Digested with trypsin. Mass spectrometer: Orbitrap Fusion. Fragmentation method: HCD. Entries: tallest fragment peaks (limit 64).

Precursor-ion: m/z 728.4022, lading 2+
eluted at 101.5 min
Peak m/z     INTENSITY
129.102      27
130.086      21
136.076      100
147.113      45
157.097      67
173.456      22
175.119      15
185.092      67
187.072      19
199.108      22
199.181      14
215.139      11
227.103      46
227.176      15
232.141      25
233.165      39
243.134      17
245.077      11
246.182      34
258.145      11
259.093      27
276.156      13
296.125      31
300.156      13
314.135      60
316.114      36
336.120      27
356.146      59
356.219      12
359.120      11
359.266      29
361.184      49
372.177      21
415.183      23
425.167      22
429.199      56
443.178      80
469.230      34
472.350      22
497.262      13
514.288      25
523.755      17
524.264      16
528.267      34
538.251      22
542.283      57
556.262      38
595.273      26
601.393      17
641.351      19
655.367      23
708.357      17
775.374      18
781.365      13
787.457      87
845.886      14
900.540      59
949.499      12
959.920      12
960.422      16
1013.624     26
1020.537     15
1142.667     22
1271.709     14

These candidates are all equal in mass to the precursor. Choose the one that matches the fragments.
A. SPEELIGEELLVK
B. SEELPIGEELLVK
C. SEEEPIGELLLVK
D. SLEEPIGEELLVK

Candidate A.

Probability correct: 0.99
Annotated peaks:
y(1)-H2O 129.102
y(1)-NH3 130.086
y(1) 147.113
a(2) 157.097
b(2) 185.092
internal-GE 187.072
internal-PE-CO 199.108
internal-LI-CO 199.181
internal-EL-CO 215.139
internal-PE 227.103
internal-LI 227.176
internal-EL 243.134
y(2) 246.182
internal-EE 259.093
b(3)-H2O 296.125
internal-IGE 300.156
b(3) 314.135
internal-GEE 316.114
internal-PEE 356.146
internal-ELI 356.219
y(3) 359.266
internal-EEL 372.177
a(4) 415.183
b(4)-H2O 425.167
internal-IGEE 429.199
b(4) 443.178
internal-PEEL 469.230
y(4) 472.350
a(5) 528.267
b(5)-H2O 538.251
b(5) 556.262
y(5) 601.393
b(7)-H2O 708.357
y(7) 787.457
y(8) 900.540
y(9) 1013.624
y(10) 1142.667
y(11) 1271.709